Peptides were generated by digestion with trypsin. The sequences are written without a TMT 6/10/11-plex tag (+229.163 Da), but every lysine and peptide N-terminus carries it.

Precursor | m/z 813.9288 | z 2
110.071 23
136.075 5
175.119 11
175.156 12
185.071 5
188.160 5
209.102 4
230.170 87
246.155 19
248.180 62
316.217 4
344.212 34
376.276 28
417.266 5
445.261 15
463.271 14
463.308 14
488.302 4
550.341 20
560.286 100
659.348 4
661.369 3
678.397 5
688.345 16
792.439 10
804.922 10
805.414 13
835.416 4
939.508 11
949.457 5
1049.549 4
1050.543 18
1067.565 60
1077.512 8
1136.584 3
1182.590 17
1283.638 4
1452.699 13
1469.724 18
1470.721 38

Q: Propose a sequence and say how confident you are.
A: NTN[+0.9840]QFNQSSK
Est. probability: 99%
Other contenders: none

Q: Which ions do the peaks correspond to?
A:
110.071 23 unassigned
136.075 5 unassigned
175.119 11 unassigned
175.156 12 unassigned
185.071 5 unassigned
188.160 5 unassigned
209.102 4 unassigned
230.170 87 tag ion
246.155 19 unassigned
248.180 62 unassigned
316.217 4 a1
344.212 34 b1
376.276 28 y1
417.266 5 a2
445.261 15 b2
463.271 14 unassigned
463.308 14 y2
488.302 4 unassigned
550.341 20 y3
560.286 100 b3
659.348 4 unassigned
661.369 3 y4-NH3
678.397 5 y4
688.345 16 b4
792.439 10 y5
804.922 10 precursor-H2O²⁺
805.414 13 precursor-NH3²⁺
835.416 4 b5
939.508 11 y6
949.457 5 b6
1049.549 4 y7-H2O
1050.543 18 y7-NH3
1067.565 60 y7
1077.512 8 b7
1136.584 3 unassigned
1182.590 17 y8
1283.638 4 y9
1452.699 13 unassigned
1469.724 18 unassigned
1470.721 38 unassigned